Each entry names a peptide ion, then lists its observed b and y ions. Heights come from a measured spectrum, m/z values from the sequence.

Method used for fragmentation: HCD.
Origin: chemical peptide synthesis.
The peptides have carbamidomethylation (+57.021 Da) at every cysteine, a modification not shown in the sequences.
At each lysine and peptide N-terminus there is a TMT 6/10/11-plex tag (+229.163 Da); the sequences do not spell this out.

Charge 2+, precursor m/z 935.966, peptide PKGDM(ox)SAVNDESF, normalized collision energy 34
1) 166.0863: 14.0 (y1)
2) 253.1183: 19.0 (y2)
3) 382.1609: 3.0 (y3)
4) 497.1878: 2.0 (y4)
5) 545.8020: 20.0 (b6++)
6) 581.3206: 61.0 (b7++)
7) 611.2308: 4.0 (y5)
8) 630.8547: 49.0 (b8++)
9) 684.4809: 8.0 (b2)
10) 687.8762: 32.0 (b9++)
11) 710.2991: 1.0 (y6)
12) 741.5023: 3.0 (b3)
13) 745.3897: 100.0 (b10++)
14) 809.9110: 55.0 (b11++)
15) 853.4270: 22.0 (b12++)
16) 856.5293: 28.0 (b4)
17) 1003.5647: 2.0 (b5)
18) 1090.5967: 3.0 (b6)
19) 1161.6338: 10.0 (b7)
20) 1260.7023: 8.0 (b8)
21) 1374.7451: 2.0 (b9)
22) 1489.7721: 2.0 (b10)

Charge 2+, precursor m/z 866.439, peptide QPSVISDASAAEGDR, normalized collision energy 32
1) 175.1190: 25.0 (y1)
2) 347.1674: 15.0 (y3)
3) 358.2288: 100.0 (b1)
4) 455.2816: 2.0 (b2)
5) 476.2100: 2.0 (y4)
6) 542.3136: 6.0 (b3)
7) 547.2471: 2.0 (y5)
8) 618.2842: 2.0 (y6)
9) 641.3820: 11.0 (b4)
10) 687.8284: 3.0 (y14++)
11) 705.3162: 4.0 (y7)
12) 754.4661: 9.0 (b5)
13) 776.3533: 42.0 (y8)
14) 841.4981: 3.0 (b6)
15) 891.3802: 5.0 (y9)
16) 956.5250: 20.0 (b7)
17) 978.4123: 13.0 (y10)
18) 1027.5621: 3.0 (b8)
19) 1091.4963: 13.0 (y11)
20) 1114.5941: 4.0 (b9)
21) 1185.6312: 3.0 (b10)
22) 1190.5648: 3.0 (y12)
23) 1256.6685: 4.0 (b11)
24) 1277.5968: 4.0 (y13)
25) 1374.6495: 99.0 (y14)
26) 1385.7109: 6.0 (b12)
27) 1557.7594: 9.0 (b14)

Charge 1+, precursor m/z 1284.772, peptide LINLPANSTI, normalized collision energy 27
1) 343.2543: 9.0 (b1)
2) 456.3383: 15.0 (b2)
3) 570.3813: 32.0 (b3)
4) 602.3144: 24.0 (y6)
5) 683.4653: 100.0 (b4)
6) 715.3985: 7.0 (y7)
7) 780.5181: 4.0 (b5)
8) 829.4414: 2.0 (y8)
9) 851.5552: 11.0 (b6)
10) 942.5255: 2.0 (y9)
11) 965.5981: 15.0 (b7)
12) 1052.6301: 10.0 (b8)
13) 1153.6779: 11.0 (b9)

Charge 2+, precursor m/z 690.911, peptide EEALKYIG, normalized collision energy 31
1) 359.2128: 23.0 (b1)
2) 488.2554: 27.0 (b2)
3) 515.3209: 58.0 (b5++)
4) 559.2925: 22.0 (b3)
5) 596.8525: 100.0 (b6++)
6) 653.3946: 97.0 (b7++)
7) 672.3766: 27.0 (b4)
8) 709.4446: 21.0 (y4)
9) 822.5287: 15.0 (y5)
10) 893.5658: 30.0 (y6)
11) 1022.6083: 27.0 (y7)

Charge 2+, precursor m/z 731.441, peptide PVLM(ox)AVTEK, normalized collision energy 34
1) 327.2230: 5.0 (b1)
2) 376.2757: 90.0 (y1)
3) 426.2914: 100.0 (b2)
4) 505.3183: 37.5 (y2)
5) 539.3754: 75.0 (b3)
6) 606.3660: 62.5 (y3)
7) 686.4108: 17.5 (b4)
8) 705.4344: 30.0 (y4)
9) 757.4479: 10.0 (b5)
10) 776.4716: 37.5 (y5)
11) 856.5164: 12.5 (b6)
12) 923.5070: 10.0 (y6)
13) 1036.5909: 5.0 (y7)
14) 1086.6067: 5.0 (b8)

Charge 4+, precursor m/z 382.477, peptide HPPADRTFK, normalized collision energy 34
1) 184.1182: 10.0 (b1++)
2) 355.2081: 6.0 (y7+++)
3) 367.2291: 48.0 (b1)
4) 374.2030: 1.0 (b5++)
5) 376.2757: 18.0 (y1)
6) 387.5590: 3.0 (y8+++)
7) 390.7501: 16.0 (y4++)
8) 448.2636: 5.0 (y5++)
9) 483.7821: 24.0 (y6++)
10) 502.7774: 1.0 (b7++)
11) 532.3085: 100.0 (y7++)
12) 580.8349: 12.0 (y8++)
13) 624.3918: 9.0 (y3)
14) 1004.5475: 2.0 (b7)

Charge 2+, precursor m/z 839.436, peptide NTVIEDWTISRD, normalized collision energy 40
1) 290.1459: 11.0 (y2)
2) 344.2131: 61.0 (b1)
3) 377.1779: 15.0 (y3)
4) 445.2608: 72.0 (b2)
5) 490.2620: 9.0 (y4)
6) 544.3292: 67.0 (b3)
7) 591.3097: 9.0 (y5)
8) 657.4133: 34.0 (b4)
9) 777.3890: 100.0 (y6)
10) 786.4559: 22.0 (b5)
11) 892.4159: 15.0 (y7)
12) 901.4828: 68.0 (b6)
13) 1021.4585: 8.0 (y8)
14) 1087.5621: 5.0 (b7)
15) 1134.5426: 10.0 (y9)
16) 1188.6099: 6.0 (b8)
17) 1233.6110: 4.0 (y10)
18) 1334.6587: 6.0 (y11)
19) 1388.7260: 3.0 (b10)

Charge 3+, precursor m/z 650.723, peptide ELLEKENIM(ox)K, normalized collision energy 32
1) 359.2128: 66.7 (b1)
2) 376.2757: 33.3 (y1)
3) 472.2969: 33.3 (b2)
4) 600.8657: 66.7 (b6++)
5) 657.8871: 100.0 (b7++)
6) 714.4235: 100.0 (b4)

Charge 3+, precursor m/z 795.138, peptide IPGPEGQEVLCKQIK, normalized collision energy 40
1) 343.2543: 100.0 (b1)
2) 376.2757: 50.0 (y1)
3) 440.3070: 2.0 (b2)
4) 487.8418: 3.0 (y4++)
5) 489.3598: 16.0 (y2)
6) 497.3285: 11.0 (b3)
7) 567.8571: 9.0 (y5++)
8) 617.4184: 14.0 (y3)
9) 624.3991: 14.0 (y6++)
10) 673.9333: 13.0 (y7++)
11) 723.4238: 5.0 (b5)
12) 738.4547: 8.0 (y8++)
13) 780.4453: 3.0 (b6)
14) 802.4839: 5.0 (y9++)
15) 830.9946: 20.0 (y10++)
16) 895.5159: 12.0 (y11++)
17) 908.5039: 5.0 (b7)
18) 944.0424: 18.0 (y12++)
19) 948.0267: 2.0 (b13++)
20) 972.5530: 14.0 (y13++)
21) 974.6763: 10.0 (y4)
22) 1004.5687: 2.0 (b14++)
23) 1021.0795: 41.0 (y14++)
24) 1037.5465: 7.0 (b8)
25) 1134.7069: 16.0 (y5)
26) 1247.7910: 16.0 (y6)
27) 1346.8594: 6.0 (y7)
28) 1475.9020: 5.0 (y8)
29) 1660.9821: 3.0 (y10)
30) 1790.0247: 2.0 (y11)
31) 1887.0774: 3.0 (y12)